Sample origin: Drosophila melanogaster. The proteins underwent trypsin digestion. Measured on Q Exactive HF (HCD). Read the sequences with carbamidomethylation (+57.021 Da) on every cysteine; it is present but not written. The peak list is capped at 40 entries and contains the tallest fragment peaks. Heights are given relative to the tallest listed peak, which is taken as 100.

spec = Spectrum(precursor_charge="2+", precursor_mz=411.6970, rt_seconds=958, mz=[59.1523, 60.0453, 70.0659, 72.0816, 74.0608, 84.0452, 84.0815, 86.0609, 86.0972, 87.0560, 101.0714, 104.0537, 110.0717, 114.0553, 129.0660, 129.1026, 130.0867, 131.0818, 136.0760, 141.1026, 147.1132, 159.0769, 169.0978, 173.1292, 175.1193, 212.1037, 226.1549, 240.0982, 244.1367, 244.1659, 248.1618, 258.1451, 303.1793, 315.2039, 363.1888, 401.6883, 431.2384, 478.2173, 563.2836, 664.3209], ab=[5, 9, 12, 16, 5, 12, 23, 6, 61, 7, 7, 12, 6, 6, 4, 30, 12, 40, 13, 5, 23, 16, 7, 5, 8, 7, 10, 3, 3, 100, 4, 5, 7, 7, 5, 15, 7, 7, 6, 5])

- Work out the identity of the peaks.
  {"60.0453": "a1", "72.0816": "imm V", "84.0452": "imm E-18", "84.0815": "imm K-17", "129.1026": "y1-18", "130.0867": "y1-17", "131.0818": "a2", "147.1132": "y1", "159.0769": "b2", "258.1451": "y2-18", "363.1888": "y3", "478.2173": "y4", "664.3209": "y6"}

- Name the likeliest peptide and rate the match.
  - SASVDSEK (confidence 0.99)

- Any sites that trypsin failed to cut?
  Zero.

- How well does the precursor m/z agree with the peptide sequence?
  The calculated m/z equals 411.6956; accordingly, the error equals +3.4 ppm.

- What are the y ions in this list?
  y1, y3, y4 and y6.

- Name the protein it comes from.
  Cullin-4A (Cul4, Q5BI50), residues 527 to 534.